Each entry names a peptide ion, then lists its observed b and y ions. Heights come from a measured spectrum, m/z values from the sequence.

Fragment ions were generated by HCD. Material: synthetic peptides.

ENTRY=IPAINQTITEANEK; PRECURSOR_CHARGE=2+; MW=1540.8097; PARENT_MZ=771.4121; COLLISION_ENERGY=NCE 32
# MZ | intensity | label
147.113 | 15 | y1+
211.144 | 35 | b2+
276.155 | 11 | y2+
282.181 | 85 | b3+
390.198 | 19 | y3+
395.265 | 12 | b4+
461.235 | 33 | y4+
509.308 | 7 | b5+
574.283 | 1 | y10++
590.278 | 20 | y5+
630.825 | 2 | y11++
637.367 | 5 | b6+
691.326 | 47 | y6+
714.870 | 100 | y13++
738.414 | 11 | b7+
804.410 | 28 | y7+
851.499 | 5 | b8+
905.457 | 42 | y8+
952.546 | 2 | b9+
1033.516 | 21 | y9+
1081.589 | 4 | b10+
1147.559 | 66 | y10+
1152.626 | 2 | b11+
1260.643 | 25 | y11+
1266.669 | 1 | b12+
1331.680 | 29 | y12+
1428.733 | 8 | y13+
$$$$

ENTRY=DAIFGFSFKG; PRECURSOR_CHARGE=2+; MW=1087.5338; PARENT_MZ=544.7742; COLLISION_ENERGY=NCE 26
# MZ | intensity | label
187.071 | 32 | b2+
204.134 | 8 | y2+
300.155 | 47 | b3+
351.203 | 4 | y3+
395.200 | 6 | y7++
438.235 | 9 | y4+
447.224 | 4 | b4+
451.742 | 16 | y8++
504.245 | 2 | b5+
585.303 | 7 | y5+
642.325 | 53 | y6+
789.393 | 100 | y7+
902.477 | 15 | y8+
$$$$

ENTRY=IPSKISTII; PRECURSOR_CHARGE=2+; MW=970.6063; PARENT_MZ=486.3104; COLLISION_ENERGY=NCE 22
# MZ | intensity | label
132.102 | 13 | y1+
211.144 | 6 | b2+
245.186 | 4 | y2+
364.221 | 6 | b7++
420.763 | 15 | b8++
426.271 | 1 | b4+
429.768 | 100 | y8++
539.355 | 1 | b5+
626.387 | 1 | b6+
727.435 | 13 | b7+
761.477 | 14 | y7+
840.519 | 20 | b8+
858.529 | 27 | y8+
$$$$

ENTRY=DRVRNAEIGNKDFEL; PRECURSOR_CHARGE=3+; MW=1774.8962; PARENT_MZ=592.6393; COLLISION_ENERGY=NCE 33
# MZ | intensity | label
132.102 | 18 | y1+
261.145 | 4 | y2+
264.156 | 4 | b4++
272.135 | 2 | b2+
321.178 | 5 | b5++
356.696 | 3 | b6++
408.213 | 2 | y3+
421.217 | 23 | b7++
477.759 | 12 | b8++
506.270 | 49 | b9++
563.292 | 57 | b10++
627.339 | 53 | b11++
651.335 | 2 | y5+
684.853 | 100 | b12++
758.387 | 9 | b13++
765.378 | 2 | y6+
822.399 | 3 | y7+
822.908 | 9 | b14++
841.427 | 1 | b7+
$$$$

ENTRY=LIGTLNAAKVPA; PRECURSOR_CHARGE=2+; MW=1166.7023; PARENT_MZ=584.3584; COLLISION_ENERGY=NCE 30
# MZ | intensity | label
187.108 | 100 | y2+
227.175 | 18 | b2+
284.197 | 6 | b3+
286.176 | 5 | y3+
385.245 | 6 | b4+
392.240 | 2 | y8++
414.271 | 3 | y4+
485.308 | 5 | y5+
498.329 | 2 | b5+
556.345 | 4 | y6+
670.388 | 8 | y7+
683.409 | 3 | b7+
754.446 | 3 | b8+
882.541 | 7 | b9+
941.541 | 13 | y10+
981.609 | 36 | b10+
$$$$

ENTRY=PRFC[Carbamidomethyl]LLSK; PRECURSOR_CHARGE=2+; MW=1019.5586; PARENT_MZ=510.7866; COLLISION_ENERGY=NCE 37
# MZ | intensity | label
147.113 | 75 | y1+
234.145 | 73 | y2+
254.161 | 15 | b2+
281.134 | 42 | b4++
337.676 | 11 | b5++
347.229 | 10 | y3+
384.210 | 5 | y6++
401.230 | 4 | b3+
437.734 | 3 | b7++
460.313 | 2 | y4+
561.260 | 70 | b4+
620.344 | 2 | y5+
674.344 | 100 | b5+
767.412 | 4 | y6+
787.428 | 61 | b6+
874.460 | 17 | b7+
$$$$

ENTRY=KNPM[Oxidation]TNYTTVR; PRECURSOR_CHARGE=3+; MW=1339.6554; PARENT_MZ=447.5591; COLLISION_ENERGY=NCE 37
# MZ | intensity | label
175.119 | 64 | y1+
188.121 | 1 | y3++
243.145 | 20 | b2+
244.120 | 4 | b4++
274.187 | 24 | y2+
340.198 | 16 | b3+
375.235 | 100 | y3+
433.197 | 1 | b7++
476.283 | 95 | y4+
487.233 | 16 | b4+
588.281 | 5 | b5+
639.346 | 47 | y5+
702.324 | 7 | b6+
753.389 | 8 | y6+
854.437 | 4 | y7+
865.387 | 1 | b7+
$$$$

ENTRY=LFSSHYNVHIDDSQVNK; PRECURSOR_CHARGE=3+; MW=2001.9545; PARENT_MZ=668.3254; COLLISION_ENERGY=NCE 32
# MZ | intensity | label
131.081 | 3 | y2++
147.113 | 51 | y1+
261.160 | 100 | b2+
348.192 | 4 | b3+
360.224 | 7 | y3+
528.259 | 18 | y9++
543.262 | 31 | b9++
572.283 | 7 | b5+
575.315 | 25 | y5+
577.794 | 4 | y10++
599.804 | 6 | b10++
634.815 | 6 | y11++
657.317 | 11 | b11++
714.831 | 14 | b12++
716.347 | 28 | y12++
735.346 | 10 | b6+
758.347 | 17 | b13++
784.876 | 26 | y13++
805.369 | 52 | y7+
822.376 | 17 | b14++
828.392 | 14 | y14++
849.389 | 15 | b7+
871.908 | 52 | y15++
918.453 | 41 | y8+
945.442 | 14 | y16++
948.457 | 32 | b8+
1055.512 | 29 | y9+
1085.516 | 10 | b9+
1154.580 | 9 | y10+
1198.600 | 4 | b10+
1268.623 | 11 | y11+
1431.686 | 7 | y12+
$$$$

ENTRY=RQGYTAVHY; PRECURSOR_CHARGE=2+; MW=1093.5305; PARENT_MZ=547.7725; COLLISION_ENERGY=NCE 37
# MZ | intensity | label
182.081 | 2 | y1+
319.140 | 58 | y2+
342.188 | 1 | b3+
418.208 | 2 | y3+
457.236 | 5 | b8++
505.252 | 3 | b4+
590.293 | 1 | y5+
606.299 | 14 | b5+
677.337 | 74 | b6+
776.405 | 100 | b7+
913.464 | 2 | b8+
$$$$